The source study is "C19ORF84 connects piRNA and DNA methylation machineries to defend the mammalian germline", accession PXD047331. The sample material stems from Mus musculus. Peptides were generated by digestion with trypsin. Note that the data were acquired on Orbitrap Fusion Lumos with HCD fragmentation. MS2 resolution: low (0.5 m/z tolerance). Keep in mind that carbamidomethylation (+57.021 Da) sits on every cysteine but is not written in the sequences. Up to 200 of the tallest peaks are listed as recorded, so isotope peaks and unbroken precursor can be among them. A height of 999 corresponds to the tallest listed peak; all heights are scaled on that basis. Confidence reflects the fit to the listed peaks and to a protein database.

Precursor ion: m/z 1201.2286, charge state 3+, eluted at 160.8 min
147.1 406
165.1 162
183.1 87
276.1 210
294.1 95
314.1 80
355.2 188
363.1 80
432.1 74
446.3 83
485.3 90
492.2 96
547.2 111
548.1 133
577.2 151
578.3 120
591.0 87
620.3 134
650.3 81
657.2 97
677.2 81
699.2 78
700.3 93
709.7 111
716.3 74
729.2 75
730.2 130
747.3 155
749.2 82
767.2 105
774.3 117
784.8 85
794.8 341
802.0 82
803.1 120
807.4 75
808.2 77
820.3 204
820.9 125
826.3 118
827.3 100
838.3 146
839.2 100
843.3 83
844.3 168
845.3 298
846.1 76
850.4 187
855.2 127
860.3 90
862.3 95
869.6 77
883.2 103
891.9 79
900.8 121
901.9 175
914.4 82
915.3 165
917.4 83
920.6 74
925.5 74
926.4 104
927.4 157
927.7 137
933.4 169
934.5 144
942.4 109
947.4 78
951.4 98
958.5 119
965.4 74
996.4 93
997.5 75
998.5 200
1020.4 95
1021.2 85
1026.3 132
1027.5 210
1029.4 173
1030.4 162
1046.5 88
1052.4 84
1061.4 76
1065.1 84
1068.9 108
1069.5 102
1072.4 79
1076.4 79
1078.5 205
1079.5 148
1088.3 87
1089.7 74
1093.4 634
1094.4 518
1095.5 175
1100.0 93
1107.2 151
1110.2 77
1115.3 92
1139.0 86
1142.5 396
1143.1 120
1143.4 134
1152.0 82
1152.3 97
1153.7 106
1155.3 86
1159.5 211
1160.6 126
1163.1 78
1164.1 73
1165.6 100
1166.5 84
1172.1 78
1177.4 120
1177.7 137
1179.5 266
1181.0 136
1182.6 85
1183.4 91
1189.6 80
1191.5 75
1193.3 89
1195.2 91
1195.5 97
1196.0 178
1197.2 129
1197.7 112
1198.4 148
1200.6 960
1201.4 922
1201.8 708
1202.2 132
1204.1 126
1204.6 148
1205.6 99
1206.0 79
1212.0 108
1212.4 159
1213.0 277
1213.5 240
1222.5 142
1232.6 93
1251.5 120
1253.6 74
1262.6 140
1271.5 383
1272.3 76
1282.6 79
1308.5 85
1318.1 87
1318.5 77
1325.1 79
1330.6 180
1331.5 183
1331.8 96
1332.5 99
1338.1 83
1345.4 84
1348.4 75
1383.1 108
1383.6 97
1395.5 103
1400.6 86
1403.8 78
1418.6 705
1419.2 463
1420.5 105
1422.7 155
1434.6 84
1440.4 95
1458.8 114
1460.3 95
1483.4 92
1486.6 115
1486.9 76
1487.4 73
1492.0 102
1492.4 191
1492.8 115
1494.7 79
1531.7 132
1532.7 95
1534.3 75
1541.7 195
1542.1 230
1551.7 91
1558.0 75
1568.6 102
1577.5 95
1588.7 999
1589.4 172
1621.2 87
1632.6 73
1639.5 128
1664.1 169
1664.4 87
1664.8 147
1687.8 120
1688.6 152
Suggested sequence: FQSSAVM[Oxidation]ALQ[Ammonia-loss]EACESYLVGLFEDTNLCAIHAK (0.35)
Measured neutral mass: 3600.664 Da
Fragment matches: y14 (1588.7), y12 (1418.6), y1 (147.1), y10 (1142.5), y11 (1271.5), y14++ (794.8), y9 (1027.5), b2 (276.1), b8-H2O (820.3), y3 (355.2), b9-H2O (933.4), y15 M+1 (1688.6), b8 (838.3), b12 (1262.6), b6 (620.3), y13 (1531.7), y18++ (1026.3), y15 (1687.8), b7 (767.2), y8 (926.4), b8 M+1 (839.2), b9 (951.4), y13 M+1 (1532.7), y12-H2O (1400.6), b3 (363.1), y21++ (1206.0), y6 (699.2), y11 M+1 (1272.3), b11 (1191.5), b4-H2O (432.1), y11-H2O (1253.6)